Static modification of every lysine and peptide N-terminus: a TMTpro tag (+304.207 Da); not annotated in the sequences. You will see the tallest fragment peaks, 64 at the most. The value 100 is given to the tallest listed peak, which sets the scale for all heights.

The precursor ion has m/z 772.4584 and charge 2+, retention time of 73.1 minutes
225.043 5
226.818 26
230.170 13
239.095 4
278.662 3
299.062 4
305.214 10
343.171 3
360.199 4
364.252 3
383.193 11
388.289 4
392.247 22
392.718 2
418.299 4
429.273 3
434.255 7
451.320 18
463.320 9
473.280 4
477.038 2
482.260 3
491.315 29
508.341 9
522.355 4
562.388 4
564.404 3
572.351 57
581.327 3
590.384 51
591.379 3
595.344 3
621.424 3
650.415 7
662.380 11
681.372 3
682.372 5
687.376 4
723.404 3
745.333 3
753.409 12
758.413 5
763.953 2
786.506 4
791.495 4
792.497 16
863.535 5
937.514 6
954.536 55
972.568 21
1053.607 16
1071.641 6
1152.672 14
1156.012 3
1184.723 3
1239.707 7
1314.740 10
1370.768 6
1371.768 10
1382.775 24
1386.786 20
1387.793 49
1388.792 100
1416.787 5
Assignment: SVVPVADVLQGR
Certainty: confident, 99%
Next best: none close
Modified residues: only the fixed ones | Theoretical neutral mass: 1542.9054 Da | Error: -2.1 ppm | Share of listed intensity explained: 45% | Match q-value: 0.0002 | Measured neutral mass: 1542.902 Da
Peak assignments: y(5)+ = 572.351; y(9)+ = 954.536; b(3)+ = 590.384; b(2)+ = 491.315; b(1)+ = 392.247; b(7)+ = 972.568; y(10)+ = 1053.607; y(11)+ = 1152.672; internal PVAD = 383.193; intact tag = 305.214; a(2)+ = 463.320; b(8)+ = 1071.641; y(9)-NH3+ = 937.514; y(7)+ = 758.413; a(3)+ = 562.388; y(3)+ = 360.199; y(4)+ = 473.280; b(5)+ = 786.506; y(6)+ = 687.376; internal PVADVL = 595.344; b(9)+ = 1184.723; internal PVADV = 482.260; a(1)+ = 364.252; y(3)-NH3+ = 343.171; parent-NH3++ = 763.953

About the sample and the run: The peptides result from digestion with trypsin. Spectra were acquired on Orbitrap Fusion Lumos.